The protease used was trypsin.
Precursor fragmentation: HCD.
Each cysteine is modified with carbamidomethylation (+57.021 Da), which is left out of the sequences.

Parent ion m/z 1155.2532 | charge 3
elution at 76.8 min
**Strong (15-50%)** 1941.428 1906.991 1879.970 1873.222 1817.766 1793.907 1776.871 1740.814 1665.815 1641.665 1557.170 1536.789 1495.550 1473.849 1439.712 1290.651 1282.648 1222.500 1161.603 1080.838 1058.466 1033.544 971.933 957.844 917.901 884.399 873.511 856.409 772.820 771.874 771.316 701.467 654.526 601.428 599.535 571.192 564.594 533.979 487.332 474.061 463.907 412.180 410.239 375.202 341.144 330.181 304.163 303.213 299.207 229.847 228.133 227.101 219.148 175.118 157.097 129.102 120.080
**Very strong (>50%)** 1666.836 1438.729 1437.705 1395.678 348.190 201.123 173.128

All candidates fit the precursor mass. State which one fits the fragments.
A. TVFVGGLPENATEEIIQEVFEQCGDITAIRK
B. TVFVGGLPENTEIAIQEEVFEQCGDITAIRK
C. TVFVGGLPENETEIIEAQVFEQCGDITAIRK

Pick A, TVFVGGLPENATEEIIQEVFEQCGDITAIRK.

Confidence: 99%
Ion assignments: 120.080 is F immonium, 129.102 is y1-H2O, 157.097 is int(VG), 173.128 is a2, 201.123 is b2, 227.101 is int(PE), 228.133 is int(GGL), 303.213 is y2, 304.163 is int(FVG), 330.181 is b3-H2O, 341.144 is int(PEN), 348.190 is b3, 412.180 is int(PENA), 487.332 is y4, 701.467 is y6, 873.511 is y8, 1033.544 is y9, 1161.603 is y10, 1282.648 is y22++, 1290.651 is y11, 1395.678 is y24++, 1437.705 is y12, 1536.789 is y13, 1665.815 is y14, 1776.871 is y15-NH3, 1793.907 is y15, 1906.991 is y16